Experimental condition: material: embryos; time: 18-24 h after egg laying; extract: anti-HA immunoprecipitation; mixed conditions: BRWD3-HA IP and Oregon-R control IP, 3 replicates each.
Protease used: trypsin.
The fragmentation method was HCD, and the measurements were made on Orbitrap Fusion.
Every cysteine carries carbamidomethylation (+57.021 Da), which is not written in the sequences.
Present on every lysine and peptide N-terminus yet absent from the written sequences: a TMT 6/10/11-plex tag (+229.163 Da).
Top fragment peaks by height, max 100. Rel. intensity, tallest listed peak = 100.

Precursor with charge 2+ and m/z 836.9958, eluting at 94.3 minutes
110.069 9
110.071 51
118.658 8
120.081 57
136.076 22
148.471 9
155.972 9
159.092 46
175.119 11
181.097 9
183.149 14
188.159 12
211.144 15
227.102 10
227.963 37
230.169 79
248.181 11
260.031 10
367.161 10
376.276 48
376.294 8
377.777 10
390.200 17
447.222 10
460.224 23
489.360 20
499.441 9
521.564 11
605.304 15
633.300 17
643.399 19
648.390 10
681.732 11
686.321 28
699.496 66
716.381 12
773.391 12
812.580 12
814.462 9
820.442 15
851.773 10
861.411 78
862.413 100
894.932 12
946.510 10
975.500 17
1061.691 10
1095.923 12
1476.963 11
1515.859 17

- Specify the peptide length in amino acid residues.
  The peptide has 10 residues.

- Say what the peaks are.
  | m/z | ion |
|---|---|
| 376.276 | y1 +K |
| 489.360 | y2 +L |
| 699.496 | y4 +PL |
| 812.580 | y5 +I |
| 390.200 | b1 +C |
| 447.222 | b2 +G |
| 633.300 | b3 +W |
| 861.411 | b5 +LD |
| 605.304 | a3 |
| 159.092 | Imm-W |
| 230.169 | cleaved tag |

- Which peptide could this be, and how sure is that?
  - CGWLDIPLLK	99%

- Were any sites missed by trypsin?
  No.